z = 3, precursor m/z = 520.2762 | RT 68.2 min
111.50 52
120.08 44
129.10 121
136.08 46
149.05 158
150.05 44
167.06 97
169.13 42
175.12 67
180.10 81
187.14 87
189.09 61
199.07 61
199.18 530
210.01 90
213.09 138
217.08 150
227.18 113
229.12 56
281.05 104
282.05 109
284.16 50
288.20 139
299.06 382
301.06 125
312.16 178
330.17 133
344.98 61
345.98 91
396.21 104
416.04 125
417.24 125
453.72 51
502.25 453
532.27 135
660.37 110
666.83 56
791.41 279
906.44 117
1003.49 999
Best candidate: LLDTIPDMKDELR (confidence 99%)
Modifications: none; Molecular formula: C67H115N17O23S; Theoretical neutral mass: 1557.8072 Da; Precursor mass error: -0.3 ppm; Intensity explained: 68%; Bond coverage: 9 of 12; Taxon: Clostridioides difficile; Precursor neutral mass: 1557.807 Da
Labelled peaks:
111.50 52 ?
120.08 44 ?
129.10 121 ?
136.08 46 ?
149.05 158 ?
150.05 44 ?
167.06 97 ?
169.13 42 ?
175.12 67 y1
180.10 81 ?
187.14 87 ?
189.09 61 int DT-CO
199.07 61 int DT-H2O
199.18 530 a2
210.01 90 ?
213.09 138 int PD
217.08 150 int DT
227.18 113 b2
229.12 56 int LD
281.05 104 ?
282.05 109 ?
284.16 50 ?
288.20 139 y2
299.06 382 ?
301.06 125 ?
312.16 178 int LDT-H2O
330.17 133 int LDT
344.98 61 ?
345.98 91 ?
396.21 104 y6++
416.04 125 ?
417.24 125 y3
453.72 51 y7++
502.25 453 y8++
532.27 135 y4
660.37 110 y5
666.83 56 y11++
791.41 279 y6
906.44 117 y7
1003.49 999 y8

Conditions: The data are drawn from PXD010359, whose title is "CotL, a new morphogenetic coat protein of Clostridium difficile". Sample source (organism): Clostridioides difficile 630. Sample conditions: strain: 630; material: spores; extract: total spore proteins, urea 8 M. The proteins underwent trypsin digestion. Setup: Q Exactive HF, HCD.